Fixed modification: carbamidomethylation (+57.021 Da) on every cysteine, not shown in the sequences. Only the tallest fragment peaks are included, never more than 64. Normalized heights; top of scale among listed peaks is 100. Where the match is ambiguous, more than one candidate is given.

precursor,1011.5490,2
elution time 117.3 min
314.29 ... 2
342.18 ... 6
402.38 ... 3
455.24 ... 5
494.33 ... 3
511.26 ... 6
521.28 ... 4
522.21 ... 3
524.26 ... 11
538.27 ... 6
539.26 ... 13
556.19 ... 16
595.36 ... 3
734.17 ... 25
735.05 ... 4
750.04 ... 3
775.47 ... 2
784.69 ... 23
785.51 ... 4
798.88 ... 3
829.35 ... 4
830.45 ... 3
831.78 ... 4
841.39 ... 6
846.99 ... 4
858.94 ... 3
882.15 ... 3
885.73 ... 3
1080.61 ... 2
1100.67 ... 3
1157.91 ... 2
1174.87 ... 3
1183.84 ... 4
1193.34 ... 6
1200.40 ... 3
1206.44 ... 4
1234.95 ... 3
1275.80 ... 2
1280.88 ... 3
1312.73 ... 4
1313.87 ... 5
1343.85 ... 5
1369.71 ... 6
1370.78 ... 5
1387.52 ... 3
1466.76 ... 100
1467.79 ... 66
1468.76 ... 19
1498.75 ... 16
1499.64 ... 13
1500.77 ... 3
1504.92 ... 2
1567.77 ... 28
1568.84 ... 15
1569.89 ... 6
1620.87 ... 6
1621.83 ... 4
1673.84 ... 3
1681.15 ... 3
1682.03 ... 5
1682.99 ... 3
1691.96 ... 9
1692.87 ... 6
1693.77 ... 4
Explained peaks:
342.18,b3
455.24,b4
538.27,b5-H2O
539.26,b5-NH3
556.19,b5
734.17,y15^2
784.69,y16^2
829.35,y8
1080.61,b11
1100.67,y11
1312.73,y13
1369.71,y14
1370.78,y14 isotope
1466.76,y15
1467.79,y15 isotope
1567.77,y16
1568.84,y16 isotope
1620.87,b16
1621.83,b16 isotope
1673.84,b17-H2O
1691.96,b17
1692.87,b17 isotope
Top candidate: NNLLTPGPDTGISLQVAPSK
Match confidence: 0.99
Also possible: none in contention
Modifications: none
Elemental formula: C88H148N24O30
Calculated monoisotopic mass: 2021.0793 Da
Precursor error: +2.0 ppm
Share of listed intensity explained: 65%
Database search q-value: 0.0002
Measured neutral mass: 2021.083 Da

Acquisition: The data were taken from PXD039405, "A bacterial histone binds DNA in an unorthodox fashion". Conditions of this sample: organism: Bdellovibrio bacteriovorus; material: cells; extract: sucrose gradient top fraction (soluble cytosolic proteins); method: LTQ Orbitrap Velos, CID, 120 min stepped gradient. enzyme=trypsin. The spectra were recorded with CID fragmentation. Fragment masses are of low resolution, good to about 0.5 m/z.